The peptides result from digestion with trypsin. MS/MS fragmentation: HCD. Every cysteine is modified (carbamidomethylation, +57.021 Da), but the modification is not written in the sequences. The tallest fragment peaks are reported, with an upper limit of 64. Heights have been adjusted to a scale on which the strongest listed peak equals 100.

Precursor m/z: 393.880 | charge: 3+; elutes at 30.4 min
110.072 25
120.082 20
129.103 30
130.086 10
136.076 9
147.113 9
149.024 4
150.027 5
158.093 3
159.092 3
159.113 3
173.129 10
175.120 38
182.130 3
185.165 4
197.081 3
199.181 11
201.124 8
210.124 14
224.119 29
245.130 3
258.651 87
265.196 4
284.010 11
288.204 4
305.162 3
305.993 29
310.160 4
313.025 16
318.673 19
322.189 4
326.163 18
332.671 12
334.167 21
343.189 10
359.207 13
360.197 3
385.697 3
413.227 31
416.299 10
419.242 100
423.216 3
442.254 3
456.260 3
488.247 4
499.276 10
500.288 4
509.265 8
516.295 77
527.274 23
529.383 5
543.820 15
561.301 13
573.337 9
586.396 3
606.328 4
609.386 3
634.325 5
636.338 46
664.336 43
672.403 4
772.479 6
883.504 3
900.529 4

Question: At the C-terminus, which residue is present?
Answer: Arginine [R].

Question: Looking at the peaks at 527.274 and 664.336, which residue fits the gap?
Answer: The separation is 137.062, consistent with histidine (H) at residue mass 137.059.

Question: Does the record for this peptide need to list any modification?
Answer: None to report.

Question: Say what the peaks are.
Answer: y1 +R = 175.120, y2 +F = 322.189, y3 +P = 419.242, y3(2+) = 210.124, y4 +P = 516.295, y4(2+) = 258.651, b2 +WR = 343.189, b4 +PS = 527.274, b5 +H = 664.336, b5(2+) = 332.671, y1-17 = 158.093, y2-17 = 305.162, b2-17 = 326.163, b3-17 = 423.216, b4-18 = 509.265, a4 = 499.276, a5 = 636.338, internal PF = 245.130, imm. H = 110.072, imm. F = 120.082, imm. W = 159.092

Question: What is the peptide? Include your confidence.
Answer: WRPSHPPFR
How sure: secure, 99%

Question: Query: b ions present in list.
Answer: b2, b4 and b5.

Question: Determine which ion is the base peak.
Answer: The m/z 419.242 peak is y3, meaning the last 3 residues (PFR), charge 1+.

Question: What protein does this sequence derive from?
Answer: Immunoglobulin-like domain-containing receptor 1 (ILDR1, Q86SU0), residues 432 to 440.

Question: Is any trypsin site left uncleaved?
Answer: Zero missed sites.